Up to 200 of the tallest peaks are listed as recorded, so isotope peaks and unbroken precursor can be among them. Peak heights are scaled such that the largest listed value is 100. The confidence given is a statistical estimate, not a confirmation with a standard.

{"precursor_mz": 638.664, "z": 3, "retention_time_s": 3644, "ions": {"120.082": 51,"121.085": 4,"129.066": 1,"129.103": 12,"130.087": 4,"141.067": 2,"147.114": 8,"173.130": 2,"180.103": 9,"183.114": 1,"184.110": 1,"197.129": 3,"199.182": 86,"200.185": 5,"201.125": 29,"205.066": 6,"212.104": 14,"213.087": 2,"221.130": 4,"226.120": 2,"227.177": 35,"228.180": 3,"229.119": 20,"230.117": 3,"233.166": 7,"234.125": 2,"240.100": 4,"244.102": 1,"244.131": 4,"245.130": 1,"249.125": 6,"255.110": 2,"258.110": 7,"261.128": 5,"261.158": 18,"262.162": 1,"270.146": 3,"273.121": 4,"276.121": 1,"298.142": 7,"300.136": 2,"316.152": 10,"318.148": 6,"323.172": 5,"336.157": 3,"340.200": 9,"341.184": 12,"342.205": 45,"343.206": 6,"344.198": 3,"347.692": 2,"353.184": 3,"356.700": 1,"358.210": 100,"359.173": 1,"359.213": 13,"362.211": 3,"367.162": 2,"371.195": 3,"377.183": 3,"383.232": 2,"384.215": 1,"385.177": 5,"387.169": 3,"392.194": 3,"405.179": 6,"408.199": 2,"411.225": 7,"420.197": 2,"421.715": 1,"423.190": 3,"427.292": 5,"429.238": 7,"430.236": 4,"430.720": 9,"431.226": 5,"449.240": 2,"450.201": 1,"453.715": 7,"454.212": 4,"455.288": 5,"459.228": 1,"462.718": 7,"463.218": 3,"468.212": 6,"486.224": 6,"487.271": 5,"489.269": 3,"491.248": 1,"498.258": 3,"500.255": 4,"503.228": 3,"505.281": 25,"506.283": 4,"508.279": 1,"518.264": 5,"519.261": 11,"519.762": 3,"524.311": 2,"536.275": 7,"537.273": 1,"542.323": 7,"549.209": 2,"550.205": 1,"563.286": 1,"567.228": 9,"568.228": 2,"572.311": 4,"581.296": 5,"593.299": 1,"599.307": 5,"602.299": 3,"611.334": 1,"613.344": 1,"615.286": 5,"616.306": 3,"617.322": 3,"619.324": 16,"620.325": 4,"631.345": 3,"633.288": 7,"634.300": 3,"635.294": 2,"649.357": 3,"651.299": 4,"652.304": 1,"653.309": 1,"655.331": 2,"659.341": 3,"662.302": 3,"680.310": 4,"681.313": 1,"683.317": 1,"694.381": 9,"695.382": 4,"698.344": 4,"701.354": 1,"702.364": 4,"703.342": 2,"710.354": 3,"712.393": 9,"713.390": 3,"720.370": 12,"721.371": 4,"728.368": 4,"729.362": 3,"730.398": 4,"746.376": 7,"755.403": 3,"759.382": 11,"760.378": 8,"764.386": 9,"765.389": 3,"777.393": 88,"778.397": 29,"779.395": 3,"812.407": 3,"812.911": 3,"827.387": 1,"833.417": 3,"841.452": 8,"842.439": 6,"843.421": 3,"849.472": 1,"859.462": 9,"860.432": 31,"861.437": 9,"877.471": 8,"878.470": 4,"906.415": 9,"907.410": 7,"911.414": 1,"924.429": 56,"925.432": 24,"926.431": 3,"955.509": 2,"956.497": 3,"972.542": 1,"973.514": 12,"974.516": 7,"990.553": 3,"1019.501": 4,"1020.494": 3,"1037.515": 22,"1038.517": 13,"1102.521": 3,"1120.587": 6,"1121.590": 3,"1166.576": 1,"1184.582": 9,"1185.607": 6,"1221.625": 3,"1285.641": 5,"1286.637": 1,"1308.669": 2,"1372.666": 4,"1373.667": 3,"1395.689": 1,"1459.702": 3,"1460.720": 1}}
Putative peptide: ILDLSSTFLM[+15.9949]GTNFPNK
Reliability: 99%
Lower-ranked matches: none found
Calculated monoisotopic mass: 1912.9605 Da; Intensity explained: 77%; Backbone bonds with an ion: 15 of 16; From protein: Mitochondrial intermediate peptidase (MIPEP, Q99797); Protein's organism: Homo sapiens; Order not fixed by the main ion series: none
Annotation: 147.114: y(1) | 261.158: y(2) | 358.210: y(3) | 505.281: y(4) | 619.324: y(5) | 720.370: y(6) | 777.393: y(7) | 924.429: y(8) | 462.718: y(8) 2+ | 1037.515: y(9) | 519.261: y(9) 2+ | 1184.582: y(10) | 1285.641: y(11) | 1372.666: y(12) | 1459.702: y(13) | 227.177: b(2) | 342.205: b(3) | 455.288: b(4) | 542.323: b(5) | 730.398: b(7) | 877.471: b(8) | 990.553: b(9) | 129.103: y(1)-H2O | 130.087: y(1)-NH3 | 244.131: y(2)-NH3 | 340.200: y(3)-H2O | 341.184: y(3)-NH3 | 487.271: y(4)-H2O | 602.299: y(5)-NH3 | 702.364: y(6)-H2O | 703.342: y(6)-NH3 | 759.382: y(7)-H2O | 860.432: y(8)-CH4SO | 906.415: y(8)-H2O | 430.720: y(8)-CH4SO 2+ | 453.715: y(8)-H2O 2+ | 973.514: y(9)-CH4SO | 1019.501: y(9)-H2O | 1120.587: y(10)-CH4SO | 1166.576: y(10)-H2O | 1308.669: y(12)-CH4SO | 1395.689: y(13)-CH4SO | 524.311: b(5)-H2O | 712.393: b(7)-H2O | 859.462: b(8)-H2O | 972.542: b(9)-H2O | 199.182: a(2) | 427.292: a(4) | 849.472: a(8) | 173.130: int. LS-CO | 183.114: int. LS-H2O | 184.110: int. PN-CO | 201.125: int. LS | 205.066: int. M[+15.9949]G | 212.104: int. PN | 221.130: int. TF-CO | 229.119: int. LD | 245.130: int. FP | 249.125: int. TF | 255.110: int. GTN-H2O | 258.110: int. SST-H2O | 261.128: int. LM[+15.9949] | 273.121: int. GTN | 276.121: int. SST | 298.142: int. DLS-H2O | 316.152: int. DLS | 318.148: int. LM[+15.9949]G | 336.157: int. STF | 344.198: int. TFL-H2O | 359.173: int. NFP | 362.211: int. TFL | 408.199: int. FLM[+15.9949] | 423.190: int. SSTF | 429.238: int. LDLS | 449.240: int. STFL | 120.082: F immonium | 121.085: F immonium isotope | 200.185: a(2) isotope | 228.180: b(2) isotope | 262.162: y(2) isotope | 343.206: b(3) isotope | 359.213: y(3) isotope | 431.226: y(8)-CH4SO 2+ isotope | 463.218: y(8) 2+ isotope | 506.283: y(4) isotope | 519.762: y(9) 2+ isotope | 620.325: y(5) isotope | 713.390: b(7)-H2O isotope | 721.371: y(6) isotope | 778.397: y(7) isotope | 779.395: y(7) 2nd isotope | 861.437: y(8)-CH4SO isotope | 878.470: b(8) isotope | 925.432: y(8) isotope | 926.431: y(8) 2nd isotope | 974.516: y(9)-CH4SO isotope | 1038.517: y(9) isotope | 1121.590: y(10)-CH4SO isotope | 1286.637: y(11) isotope | 1373.667: y(12) isotope

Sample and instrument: In terms of species, the sample is from Homo sapiens. Proteins were cut into peptides with trypsin. Fragmentation used: HCD.